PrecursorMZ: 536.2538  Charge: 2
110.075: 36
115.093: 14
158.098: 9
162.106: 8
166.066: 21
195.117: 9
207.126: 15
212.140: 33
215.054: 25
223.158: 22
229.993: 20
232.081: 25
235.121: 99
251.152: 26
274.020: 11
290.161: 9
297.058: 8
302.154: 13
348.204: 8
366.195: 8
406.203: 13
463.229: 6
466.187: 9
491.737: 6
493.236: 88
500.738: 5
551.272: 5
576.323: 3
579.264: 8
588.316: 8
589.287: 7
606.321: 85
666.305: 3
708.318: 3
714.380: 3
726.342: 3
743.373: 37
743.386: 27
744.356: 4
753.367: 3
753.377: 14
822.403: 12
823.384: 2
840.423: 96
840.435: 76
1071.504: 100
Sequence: AC(+57.02)PHLSSSGR
Estimated probability: 0.99
Modified residues: carbamidomethylation on C2 | Molecular formula: C42H70N16O15S | Theoretical neutral mass: 1070.4927 Da | Matched intensity: 44% | Termini: one end was not made by the enzyme
Peak identities:
348.204 PHL internal
406.203 y4+
466.187 b4+
491.737 y9-H2O++
493.236 y5+
500.738 y9++
551.272 a5+
579.264 b5+
588.316 y6-H2O+
589.287 y6-NH3+
606.321 y6+
666.305 b6+
726.342 y7-NH3+
743.373 y7+
840.435 y8+
1071.504 precursor+

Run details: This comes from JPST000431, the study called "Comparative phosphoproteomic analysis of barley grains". The study asks how abscisic acid signalling through protein phosphorylation changes during after-ripening, when barley seed dormancy is lost. Phosphoproteomes of embryos from barley grains were compared. Sample conditions: organism: Hordeum vulgare; material: seed embryo; extract: phosphopeptide enrichment (HAMMOC). The enzyme used for digestion was trypsin. MS used: TripleTOF 5600.